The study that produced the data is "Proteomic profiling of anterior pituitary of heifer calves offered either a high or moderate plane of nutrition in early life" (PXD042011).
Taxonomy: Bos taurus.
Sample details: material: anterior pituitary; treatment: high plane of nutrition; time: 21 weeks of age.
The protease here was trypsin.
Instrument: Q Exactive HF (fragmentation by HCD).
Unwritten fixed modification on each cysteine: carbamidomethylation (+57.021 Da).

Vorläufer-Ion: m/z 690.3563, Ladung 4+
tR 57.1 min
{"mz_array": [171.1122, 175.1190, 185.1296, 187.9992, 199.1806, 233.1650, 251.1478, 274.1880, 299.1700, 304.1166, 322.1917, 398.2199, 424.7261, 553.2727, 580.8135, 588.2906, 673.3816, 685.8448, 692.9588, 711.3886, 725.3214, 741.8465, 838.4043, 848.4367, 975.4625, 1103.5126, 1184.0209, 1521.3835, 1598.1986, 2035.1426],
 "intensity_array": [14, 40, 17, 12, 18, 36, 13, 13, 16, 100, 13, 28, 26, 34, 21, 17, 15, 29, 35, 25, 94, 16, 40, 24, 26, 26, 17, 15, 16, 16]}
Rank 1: IFHEALHLAQVEPAVGAHIGDSYQR, probability 0.90
Elemental formula: C124H188N36O36 | Calculated monoisotopic mass: 2757.3987 Da | Error: -0.9 ppm | Bonds covered: 11 of 24 | Species: Bos taurus | Order not shown by the fragments: I1-H3, E4-L6, L8-Q10, V11-E12, P13-V15, G16-A17, G20-D21, S22-Q24
Ions assigned:
y1	175.1190
y4	553.2727
y6	725.3214
y7	838.4043
y8	975.4625
y10	1103.5126
y13 2+	685.8448
b3	398.2199
b6	711.3886
b7	848.4367
b7 2+	424.7261
b10 2+	580.8135
y14-NH3 2+	741.8465
a2	233.1650
int AV	171.1122
int AL	185.1296
int LH	251.1478
int AQV	299.1700